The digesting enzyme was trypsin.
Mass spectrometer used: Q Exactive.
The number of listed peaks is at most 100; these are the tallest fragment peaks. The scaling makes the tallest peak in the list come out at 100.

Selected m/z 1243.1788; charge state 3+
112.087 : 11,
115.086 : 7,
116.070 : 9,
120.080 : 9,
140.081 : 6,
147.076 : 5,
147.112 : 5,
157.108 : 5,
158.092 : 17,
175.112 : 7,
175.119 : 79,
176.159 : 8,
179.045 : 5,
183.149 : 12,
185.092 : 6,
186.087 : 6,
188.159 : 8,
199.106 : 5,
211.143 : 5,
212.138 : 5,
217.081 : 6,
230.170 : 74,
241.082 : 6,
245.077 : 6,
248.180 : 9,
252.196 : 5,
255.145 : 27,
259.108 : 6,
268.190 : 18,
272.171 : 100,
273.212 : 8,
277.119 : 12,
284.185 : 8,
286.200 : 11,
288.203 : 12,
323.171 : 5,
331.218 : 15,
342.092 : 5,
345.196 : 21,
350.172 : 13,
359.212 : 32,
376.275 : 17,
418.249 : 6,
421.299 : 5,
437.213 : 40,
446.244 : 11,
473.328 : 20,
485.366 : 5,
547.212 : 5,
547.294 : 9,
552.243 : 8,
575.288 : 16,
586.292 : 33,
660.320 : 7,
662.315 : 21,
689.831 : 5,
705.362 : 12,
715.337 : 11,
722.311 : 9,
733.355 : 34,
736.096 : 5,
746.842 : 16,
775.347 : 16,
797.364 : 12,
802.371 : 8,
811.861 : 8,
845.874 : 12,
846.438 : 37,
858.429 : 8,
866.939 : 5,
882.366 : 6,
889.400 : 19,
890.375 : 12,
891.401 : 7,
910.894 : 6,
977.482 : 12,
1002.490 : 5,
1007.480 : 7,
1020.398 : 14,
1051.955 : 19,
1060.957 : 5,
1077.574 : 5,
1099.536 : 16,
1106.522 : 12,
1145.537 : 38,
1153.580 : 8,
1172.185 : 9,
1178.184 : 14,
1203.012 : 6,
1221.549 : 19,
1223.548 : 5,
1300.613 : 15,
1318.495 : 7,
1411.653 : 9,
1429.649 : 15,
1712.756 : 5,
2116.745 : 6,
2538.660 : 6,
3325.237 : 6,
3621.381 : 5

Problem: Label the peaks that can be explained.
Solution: 272.171 (y2), 175.119 (y1), 230.170 (tag ion), 846.438 (b6), 733.355 (b5), 586.292 (y5), 359.212 (b1), 255.145 (y2-NH3), 662.315 (b4), 1221.549 (b9), 889.400 (y8), 158.092 (y1-NH3), 575.288 (b3), 746.842 (b11²⁺), 1099.536 (y10), 331.218 (a1), 1300.613 (y13), 1429.649 (y14), 183.149 (int PI-CO), 705.362 (a5), 845.874 (b13-H3PO4²⁺), 977.482 (b7), 1106.522 (b8), 112.087 (Imm-R-NH3), 446.244 (b2), 715.337 (y6), 547.294 (a3), 1411.653 (y14-H2O), 802.371 (y7), 418.249 (a2), 217.081 (int SE), 185.092 (int SP), 245.077 (int ED), 186.087 (int GQ), 211.143 (int PI), 1712.756 (y17-H3PO4), 1002.490 (y9), 157.108 (y1-H2O)

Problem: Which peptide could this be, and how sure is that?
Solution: [+229.1629]-ESESALMEDRDES[+79.9663]EVS[+79.9663]DEGGSPISSEGQEPR
Certainty: probable
Alternatives: [+229.1629]-ESESALMEDRDES[+79.9663]EVSDEGGS[+79.9663]PISSEGQEPR [unlikely]

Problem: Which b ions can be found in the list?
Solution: b1, b2, b3, b4, b5, b6, b7, b8, b9 and b11.

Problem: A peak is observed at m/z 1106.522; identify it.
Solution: mz=1106.522; ion=b8; description=the first 8 residues (ESESALME), charge 1+